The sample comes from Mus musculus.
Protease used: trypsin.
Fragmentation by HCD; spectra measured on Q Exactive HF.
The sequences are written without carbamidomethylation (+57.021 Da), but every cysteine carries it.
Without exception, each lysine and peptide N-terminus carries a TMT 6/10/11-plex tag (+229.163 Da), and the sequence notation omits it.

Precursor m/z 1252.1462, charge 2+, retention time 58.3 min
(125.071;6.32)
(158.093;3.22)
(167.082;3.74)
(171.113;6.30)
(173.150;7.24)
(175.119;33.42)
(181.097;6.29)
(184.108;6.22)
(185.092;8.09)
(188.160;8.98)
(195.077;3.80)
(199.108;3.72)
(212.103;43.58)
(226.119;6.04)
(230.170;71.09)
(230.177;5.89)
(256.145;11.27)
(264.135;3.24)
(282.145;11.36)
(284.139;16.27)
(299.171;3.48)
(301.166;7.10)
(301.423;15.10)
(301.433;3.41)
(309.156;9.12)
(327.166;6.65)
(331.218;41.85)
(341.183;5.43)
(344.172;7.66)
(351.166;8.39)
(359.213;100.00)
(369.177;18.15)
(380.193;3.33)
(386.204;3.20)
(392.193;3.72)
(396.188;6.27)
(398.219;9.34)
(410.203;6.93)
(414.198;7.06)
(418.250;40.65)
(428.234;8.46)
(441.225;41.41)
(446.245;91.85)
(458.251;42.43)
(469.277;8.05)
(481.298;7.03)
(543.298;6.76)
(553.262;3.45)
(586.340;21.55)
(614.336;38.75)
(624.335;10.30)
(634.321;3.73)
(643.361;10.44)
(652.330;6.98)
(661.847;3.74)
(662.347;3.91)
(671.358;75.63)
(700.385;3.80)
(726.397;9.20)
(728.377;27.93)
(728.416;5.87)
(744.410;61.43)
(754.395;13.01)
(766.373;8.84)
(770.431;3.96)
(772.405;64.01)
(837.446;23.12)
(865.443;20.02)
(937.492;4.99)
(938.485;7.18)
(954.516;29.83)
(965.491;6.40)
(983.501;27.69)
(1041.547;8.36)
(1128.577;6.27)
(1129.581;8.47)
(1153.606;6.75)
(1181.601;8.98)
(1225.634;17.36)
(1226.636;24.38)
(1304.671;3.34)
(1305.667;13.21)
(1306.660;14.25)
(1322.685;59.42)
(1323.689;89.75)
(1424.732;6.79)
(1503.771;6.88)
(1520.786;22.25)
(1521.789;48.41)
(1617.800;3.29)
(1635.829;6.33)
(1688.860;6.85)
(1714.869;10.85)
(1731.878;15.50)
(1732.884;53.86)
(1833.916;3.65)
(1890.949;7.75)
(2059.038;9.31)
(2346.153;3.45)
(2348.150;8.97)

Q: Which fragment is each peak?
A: 175.12 (y1) | 458.25 (y3) | 770.43 (y7) | 954.52 (y9) | 1041.55 (y10) | 1128.58 (y11) | 1225.63 (y12) | 1322.69 (y13) | 661.85 (y13^2+) | 1520.79 (y15) | 1731.88 (y17) | 359.21 (b1) | 446.25 (b2) | 543.30 (b3) | 614.34 (b4) | 671.36 (b5) | 772.41 (b6) | 983.50 (b8) | 1181.60 (b10) | 158.09 (y1-17) | 344.17 (y2-17) | 441.23 (y3-17) | 937.49 (y9-17) | 1304.67 (y13-18) | 1305.67 (y13-17) | 1503.77 (y15-17) | 1617.80 (y16-17) | 1714.87 (y17-17) | 428.23 (b2-18) | 754.40 (b6-18) | 965.49 (b8-18) | 331.22 (a1) | 418.25 (a2) | 586.34 (a4) | 643.36 (a5) | 744.41 (a6) | 1153.61 (a10) | 167.08 (internal SP-18) | 171.11 (internal TP-28) | 181.10 (internal TP-18) | 184.11 (internal PN-28) | 185.09 (internal SP) | 199.11 (internal TP) | 212.10 (internal PN) | 226.12 (internal PAG) | 256.15 (internal PW-28) | 264.14 (internal PPS-18) | 282.15 (internal PPS) | 284.14 (internal PW) | 309.16 (internal PNP) | 327.17 (internal PAGT) | 341.18 (internal PSVG) | 369.18 (internal PPSS) | 410.20 (internal TPNP) | 553.26 (internal PPSSPS) | 230.17 (tag ion) | 662.35 (y13^2+ isotope) | 1129.58 (y11 isotope) | 1226.64 (y12 isotope) | 1306.66 (y13-17 isotope) | 1323.69 (y13 isotope)

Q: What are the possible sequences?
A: ESPAGTPNPTPPSSPSVGGVPWR - 98%

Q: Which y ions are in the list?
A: y1, y3, y7, y9, y10, y11, y12, y13, y15 and y17.